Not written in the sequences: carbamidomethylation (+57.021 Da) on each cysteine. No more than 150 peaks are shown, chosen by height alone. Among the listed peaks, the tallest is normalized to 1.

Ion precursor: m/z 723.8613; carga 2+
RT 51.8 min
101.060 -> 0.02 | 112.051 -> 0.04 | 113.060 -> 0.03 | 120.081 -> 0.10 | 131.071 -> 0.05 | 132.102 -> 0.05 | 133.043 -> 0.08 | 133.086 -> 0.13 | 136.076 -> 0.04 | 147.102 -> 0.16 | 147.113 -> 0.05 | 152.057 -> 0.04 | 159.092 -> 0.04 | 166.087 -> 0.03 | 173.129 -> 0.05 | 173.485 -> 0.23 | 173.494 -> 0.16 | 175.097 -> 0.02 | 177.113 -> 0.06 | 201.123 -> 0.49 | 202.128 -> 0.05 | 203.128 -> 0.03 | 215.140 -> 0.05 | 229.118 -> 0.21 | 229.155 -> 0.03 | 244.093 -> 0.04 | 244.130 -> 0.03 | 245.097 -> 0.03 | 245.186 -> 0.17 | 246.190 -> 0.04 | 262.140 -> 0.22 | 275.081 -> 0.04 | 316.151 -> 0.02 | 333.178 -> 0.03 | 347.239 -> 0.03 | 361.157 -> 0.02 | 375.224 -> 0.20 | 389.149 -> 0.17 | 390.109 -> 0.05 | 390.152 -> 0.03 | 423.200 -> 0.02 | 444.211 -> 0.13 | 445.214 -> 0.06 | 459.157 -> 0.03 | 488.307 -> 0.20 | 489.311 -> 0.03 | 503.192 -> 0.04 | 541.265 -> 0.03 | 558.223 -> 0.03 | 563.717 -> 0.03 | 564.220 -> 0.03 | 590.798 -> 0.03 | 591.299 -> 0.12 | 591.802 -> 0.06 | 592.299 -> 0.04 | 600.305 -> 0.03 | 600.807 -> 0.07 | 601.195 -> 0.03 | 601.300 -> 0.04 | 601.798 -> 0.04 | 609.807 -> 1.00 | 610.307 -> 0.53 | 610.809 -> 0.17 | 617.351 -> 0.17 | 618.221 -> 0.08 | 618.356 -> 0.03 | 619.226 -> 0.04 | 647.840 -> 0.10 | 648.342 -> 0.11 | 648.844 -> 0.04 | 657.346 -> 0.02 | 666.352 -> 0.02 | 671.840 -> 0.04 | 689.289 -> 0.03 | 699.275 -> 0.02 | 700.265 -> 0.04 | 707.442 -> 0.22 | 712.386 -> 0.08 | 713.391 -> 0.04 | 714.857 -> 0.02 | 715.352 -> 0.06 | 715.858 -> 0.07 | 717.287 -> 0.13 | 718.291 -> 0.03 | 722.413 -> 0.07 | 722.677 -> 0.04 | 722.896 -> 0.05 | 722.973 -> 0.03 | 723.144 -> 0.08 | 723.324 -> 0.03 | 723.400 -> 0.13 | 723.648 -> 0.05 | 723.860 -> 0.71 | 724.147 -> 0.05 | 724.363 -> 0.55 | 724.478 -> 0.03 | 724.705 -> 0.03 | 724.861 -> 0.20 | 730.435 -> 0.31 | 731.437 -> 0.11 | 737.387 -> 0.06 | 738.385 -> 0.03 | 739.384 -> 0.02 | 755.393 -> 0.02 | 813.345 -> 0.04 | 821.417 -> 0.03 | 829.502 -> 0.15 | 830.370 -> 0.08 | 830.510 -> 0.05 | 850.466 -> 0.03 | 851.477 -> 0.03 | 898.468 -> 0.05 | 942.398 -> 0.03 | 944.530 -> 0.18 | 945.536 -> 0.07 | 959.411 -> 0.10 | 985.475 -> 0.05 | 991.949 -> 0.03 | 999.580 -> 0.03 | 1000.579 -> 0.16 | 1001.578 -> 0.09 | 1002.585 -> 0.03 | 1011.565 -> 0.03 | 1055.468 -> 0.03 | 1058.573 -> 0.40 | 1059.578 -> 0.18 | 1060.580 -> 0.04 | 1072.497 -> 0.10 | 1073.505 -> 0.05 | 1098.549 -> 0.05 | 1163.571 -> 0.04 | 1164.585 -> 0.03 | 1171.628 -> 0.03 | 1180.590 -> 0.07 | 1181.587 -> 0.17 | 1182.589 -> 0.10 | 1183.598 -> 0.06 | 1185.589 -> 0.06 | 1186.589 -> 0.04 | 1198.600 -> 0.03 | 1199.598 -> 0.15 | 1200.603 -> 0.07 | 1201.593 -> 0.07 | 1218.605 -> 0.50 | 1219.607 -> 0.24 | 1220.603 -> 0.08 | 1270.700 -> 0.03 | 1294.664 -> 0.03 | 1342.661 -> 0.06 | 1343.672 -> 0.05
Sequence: DICNDVLELLDK
Certainty: high
Elemental formula: C61H103N15O23S | Share of listed intensity explained: 61% | Bonds covered: 11 of 11 | Precursor neutral mass: 1445.708 Da | Cleavage: one end was not made by the enzyme
Assignments:
ion	m/z
Imm-C(cam)	133.043
y1	147.113
a2	201.123
a2 13C	202.128
b2	229.118
y2-H2O	244.130
y2	262.140
internal-CN	275.081
a3	361.157
y3	375.224
b3	389.149
internal-CND	390.109
b3 13C	390.152
y4	488.307
y4 13C	489.311
b4	503.192
b5-NH3	601.195
y10++	609.807
y10++ 13C	610.307
y10++ 13C2	610.809
y5	617.351
b5	618.221
y5 13C	618.356
b5 13C	619.226
y11-H2O++	657.346
y11++	666.352
a6	689.289
b6-H2O	699.275
b6-NH3	700.265
p-H2O++	714.857
p-NH3++	715.352
p-NH3++ 13C	715.858
b6	717.287
b6 13C	718.291
p++	723.860
p++ 13C	724.363
p++ 13C2	724.861
y6	730.435
y6 13C	731.437
b7-NH3	813.345
y7	829.502
b7	830.370
y7 13C	830.510
y8	944.530
y8 13C	945.536
b8	959.411
b9-NH3	1055.468
y9	1058.573
y9 13C	1059.578
y9 13C2	1060.580
b9	1072.497
b9 13C	1073.505
b10	1185.589
b10 13C	1186.589
y10	1218.605
y10 13C	1219.607
y10 13C2	1220.603

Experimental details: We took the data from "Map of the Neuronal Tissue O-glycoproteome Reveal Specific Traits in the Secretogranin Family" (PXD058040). This one is from Homo sapiens. Peptides were generated by digestion with trypsin. Which instrument and fragmentation? Orbitrap Fusion and HCD.